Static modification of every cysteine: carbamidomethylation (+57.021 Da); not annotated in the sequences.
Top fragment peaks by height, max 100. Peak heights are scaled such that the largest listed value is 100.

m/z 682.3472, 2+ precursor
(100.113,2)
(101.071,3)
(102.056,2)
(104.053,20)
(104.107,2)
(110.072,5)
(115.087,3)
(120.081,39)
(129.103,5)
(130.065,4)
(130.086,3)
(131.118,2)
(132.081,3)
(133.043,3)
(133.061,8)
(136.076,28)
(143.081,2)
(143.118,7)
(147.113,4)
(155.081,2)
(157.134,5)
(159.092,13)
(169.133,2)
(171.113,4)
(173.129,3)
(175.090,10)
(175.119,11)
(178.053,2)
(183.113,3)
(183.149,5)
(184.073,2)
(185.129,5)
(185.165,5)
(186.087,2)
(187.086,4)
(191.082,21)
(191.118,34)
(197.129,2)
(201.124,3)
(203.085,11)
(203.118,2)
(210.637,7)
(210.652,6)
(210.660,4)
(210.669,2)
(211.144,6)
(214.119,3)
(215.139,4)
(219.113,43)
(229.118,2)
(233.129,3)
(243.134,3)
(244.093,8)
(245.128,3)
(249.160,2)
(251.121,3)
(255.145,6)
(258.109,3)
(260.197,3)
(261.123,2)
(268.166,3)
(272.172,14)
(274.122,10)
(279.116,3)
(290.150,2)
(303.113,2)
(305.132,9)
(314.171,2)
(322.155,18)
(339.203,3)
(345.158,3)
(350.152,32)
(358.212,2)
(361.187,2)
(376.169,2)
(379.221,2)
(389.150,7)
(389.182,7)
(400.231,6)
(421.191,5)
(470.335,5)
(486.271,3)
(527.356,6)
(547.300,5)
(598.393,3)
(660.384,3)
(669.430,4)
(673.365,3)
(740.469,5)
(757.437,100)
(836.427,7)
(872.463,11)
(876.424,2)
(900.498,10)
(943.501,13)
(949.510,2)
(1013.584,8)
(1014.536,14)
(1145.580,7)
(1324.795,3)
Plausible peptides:
1. AFMAADPLFQPR 99%
Formula: C63H94N16O16S | Mass error: +3.2 ppm | Cleavages seen: 10 of 11 | Precursor neutral mass: 1362.680 Da
Matched peaks: 175.119 y1 +R, 272.172 y2 +P, 400.231 y3 +Q, 547.300 y4 +F, 660.384 y5 +L, 757.437 y6 +P, 379.221 y6++, 872.463 y7 +D, 943.501 y8 +A, 1014.536 y9 +A, 1145.580 y10 +M, 219.113 b2 +AF, 350.152 b3 +M, 421.191 b4 +A, 255.145 y2-NH3, 191.118 a2, 322.155 a3, 115.087 int. AA-CO, 143.081 int. AA, 175.090 int. MA-CO, 183.149 int. PL-CO, 203.085 int. MA, 211.144 int. PL, 251.121 int. FM-CO, 258.109 int. AAD, 274.122 int. MAA, 279.116 int. FM, 358.212 int. PLF, 389.150 int. MAAD, 486.271 int. PLFQ, 101.071 imm. Q, 104.053 imm. M, 120.081 imm. F
Probably mixed in: YWLCAAAGPIIK, charge 2, m/z 681.87; its peaks: 147.113 y1, 260.197 y2, 470.335 y4, 527.356 y5, 598.393 y6, 669.430 y7, 740.469 y8, 900.498 y9, 1013.584 y10

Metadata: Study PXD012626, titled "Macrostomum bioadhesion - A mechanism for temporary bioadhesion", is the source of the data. Material from Macrostomum lignano was analysed. Recorded for this sample: strain: DV1; material: tail tissue; extract: deglycosylated. The digesting enzyme was trypsin. Fragmentation was carried out by HCD, with Q Exactive as the instrument.